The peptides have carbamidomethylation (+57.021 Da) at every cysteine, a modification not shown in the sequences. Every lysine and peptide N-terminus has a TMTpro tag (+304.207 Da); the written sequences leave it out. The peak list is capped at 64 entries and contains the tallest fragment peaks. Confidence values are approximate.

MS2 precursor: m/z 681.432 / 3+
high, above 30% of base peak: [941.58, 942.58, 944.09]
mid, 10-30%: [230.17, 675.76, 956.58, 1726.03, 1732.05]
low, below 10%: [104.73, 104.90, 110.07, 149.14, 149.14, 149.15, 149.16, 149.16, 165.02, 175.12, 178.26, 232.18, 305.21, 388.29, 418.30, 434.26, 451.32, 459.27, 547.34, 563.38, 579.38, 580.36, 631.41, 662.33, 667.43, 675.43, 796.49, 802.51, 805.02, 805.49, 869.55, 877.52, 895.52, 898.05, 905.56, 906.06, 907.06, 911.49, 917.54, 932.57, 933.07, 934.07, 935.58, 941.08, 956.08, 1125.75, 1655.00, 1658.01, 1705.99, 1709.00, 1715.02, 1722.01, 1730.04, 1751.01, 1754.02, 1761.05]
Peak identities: [(305.21, "intact tag"), (434.26, "b1"), (451.32, "y1"), (459.27, "b5++"), (547.34, "b2"), (563.38, "y4++"), (580.36, "y2"), (675.43, "precursor-H2O+++"), (675.76, "precursor-NH3+++"), (796.49, "b8++"), (802.51, "b4"), (805.02, "y8++"), (917.54, "b5"), (1125.75, "y4")]
Possible identities:
#1 EIVRDIKEK (0.90)
Modified residues: only the fixed ones
Calculated mass: 2041.2717 Da
Explained intensity: 12%
Backbone bonds with an ion: 6 of 8
Residues the ladder does not order: V3-R4, I6-K7

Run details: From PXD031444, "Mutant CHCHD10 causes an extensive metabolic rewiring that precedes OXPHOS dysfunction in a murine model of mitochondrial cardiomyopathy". The origin of the sample is Mus musculus. Recorded for this sample: material: heart. For digestion, trypsin was used. Setup: Orbitrap Fusion Lumos, HCD.